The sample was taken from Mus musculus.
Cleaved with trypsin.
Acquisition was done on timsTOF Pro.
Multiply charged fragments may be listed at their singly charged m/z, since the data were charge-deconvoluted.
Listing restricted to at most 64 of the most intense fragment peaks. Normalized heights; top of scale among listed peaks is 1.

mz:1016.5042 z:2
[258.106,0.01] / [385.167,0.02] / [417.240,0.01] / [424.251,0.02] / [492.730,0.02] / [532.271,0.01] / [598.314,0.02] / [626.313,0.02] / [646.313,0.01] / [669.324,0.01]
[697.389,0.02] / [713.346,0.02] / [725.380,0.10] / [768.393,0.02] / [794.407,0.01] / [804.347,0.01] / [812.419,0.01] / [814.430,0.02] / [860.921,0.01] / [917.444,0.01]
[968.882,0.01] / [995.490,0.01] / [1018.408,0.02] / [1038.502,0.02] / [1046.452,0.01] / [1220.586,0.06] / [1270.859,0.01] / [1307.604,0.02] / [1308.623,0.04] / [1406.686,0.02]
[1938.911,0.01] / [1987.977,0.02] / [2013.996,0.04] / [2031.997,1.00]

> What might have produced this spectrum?
GPTEQLVSPEPEVHDIER, 0.99

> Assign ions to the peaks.
417.240: y3 | 532.271: y4 | 669.324: y5 | 768.393: y6 | 1220.586: y10 | 1307.604: y11 | 1406.686: y12 | 385.167: b4 | 626.313: b6 | 725.380: b7 | 812.419: b8 | 1038.502: b10 | 794.407: b8-H2O | 598.314: a6 | 2031.997: precursor

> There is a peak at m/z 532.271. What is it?
For m/z 532.271, the assignment is y4: the last 4 residues (DIER), charge 1+.

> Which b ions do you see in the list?
b4, b6, b7, b8 and b10.

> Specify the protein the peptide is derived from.
Protein phosphatase 1A (Ppm1a, P49443), residues 209 to 226.